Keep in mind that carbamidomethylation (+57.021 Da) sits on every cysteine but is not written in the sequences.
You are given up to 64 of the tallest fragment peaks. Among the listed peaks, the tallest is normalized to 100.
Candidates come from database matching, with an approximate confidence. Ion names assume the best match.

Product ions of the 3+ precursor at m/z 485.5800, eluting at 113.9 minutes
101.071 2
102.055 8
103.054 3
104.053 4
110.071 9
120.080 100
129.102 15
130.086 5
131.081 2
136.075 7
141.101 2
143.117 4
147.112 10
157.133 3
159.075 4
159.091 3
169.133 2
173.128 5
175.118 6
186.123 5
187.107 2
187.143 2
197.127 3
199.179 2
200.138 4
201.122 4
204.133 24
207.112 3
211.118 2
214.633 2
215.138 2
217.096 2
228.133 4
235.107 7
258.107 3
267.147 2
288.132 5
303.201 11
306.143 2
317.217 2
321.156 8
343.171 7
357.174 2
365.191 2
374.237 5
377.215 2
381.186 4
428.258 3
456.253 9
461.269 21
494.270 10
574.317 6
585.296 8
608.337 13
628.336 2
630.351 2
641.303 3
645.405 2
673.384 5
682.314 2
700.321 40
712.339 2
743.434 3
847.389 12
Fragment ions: y1 147.112, y2 204.133, y3 303.201, y4 374.237, y5 461.269, y6 608.337, b3 343.171, b4 456.253, b5 585.296, b6 700.321, b7 847.389, y1-H2O 129.102, y1-NH3 130.086, y2-H2O 186.123, y2-NH3 187.107, b2-NH3 211.118, b6-H2O 682.314, a4 428.258, internal-SA-CO 131.081, internal-SA 159.075, internal-FS-CO 207.112, internal-FS-H2O 217.096, internal-AVG 228.133, internal-FS 235.107, internal-FSA-H2O 288.132, internal-FSA 306.143, E immonium 102.055, F immonium 120.080
Proposed peptide: ARDLEDFFSAVGK [99%]
Molecular formula: C65H99N17O21 | Calculated monoisotopic mass: 1453.7201 Da | Cleavages seen: 10 of 12 | Taxon: Sparus aurata | Precursor neutral mass: 1453.718 Da
Further peaks fit a co-eluting peptide: HGSVIM(ox)AAVGEAIGK (3+), giving y3 317.217, b4 381.186, b5 494.270, y6 574.317, b6 641.303, y7 673.384, b7 712.339

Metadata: The specimen is from Sparus aurata. The sample: material: skin mucus; treatment: hypoxia. Digestion enzyme: trypsin. What were the spectra measured on? Q Exactive.